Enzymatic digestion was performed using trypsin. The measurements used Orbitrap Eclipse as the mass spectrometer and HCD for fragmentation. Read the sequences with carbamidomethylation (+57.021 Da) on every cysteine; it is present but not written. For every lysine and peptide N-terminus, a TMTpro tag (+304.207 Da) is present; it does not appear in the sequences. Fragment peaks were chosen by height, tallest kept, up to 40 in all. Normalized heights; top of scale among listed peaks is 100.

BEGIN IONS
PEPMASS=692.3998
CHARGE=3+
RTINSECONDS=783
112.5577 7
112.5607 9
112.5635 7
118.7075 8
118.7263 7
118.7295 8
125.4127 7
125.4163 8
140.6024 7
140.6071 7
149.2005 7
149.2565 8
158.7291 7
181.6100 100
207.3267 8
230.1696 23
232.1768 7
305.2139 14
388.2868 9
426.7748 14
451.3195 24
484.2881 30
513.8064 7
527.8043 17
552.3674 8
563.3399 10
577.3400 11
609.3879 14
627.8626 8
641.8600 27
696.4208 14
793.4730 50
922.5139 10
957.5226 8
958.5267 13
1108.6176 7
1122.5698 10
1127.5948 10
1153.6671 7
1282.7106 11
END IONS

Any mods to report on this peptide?
No, none.

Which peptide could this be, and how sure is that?
* KDDSVEPSGTK (confidence 0.99)

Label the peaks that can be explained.
cleaved tag	305.2139
b2²⁺	426.7748
y1	451.3195
b3²⁺	484.2881
b4²⁺	527.8043
y2	552.3674
b5²⁺	577.3400
y3	609.3879
b6²⁺	641.8600
y4	696.4208
y5	793.4730
y6	922.5139
y8	1108.6176
b5	1153.6671
b6	1282.7106

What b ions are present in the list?
b2, b3, b4, b5 and b6.

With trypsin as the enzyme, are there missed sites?
1, after K1.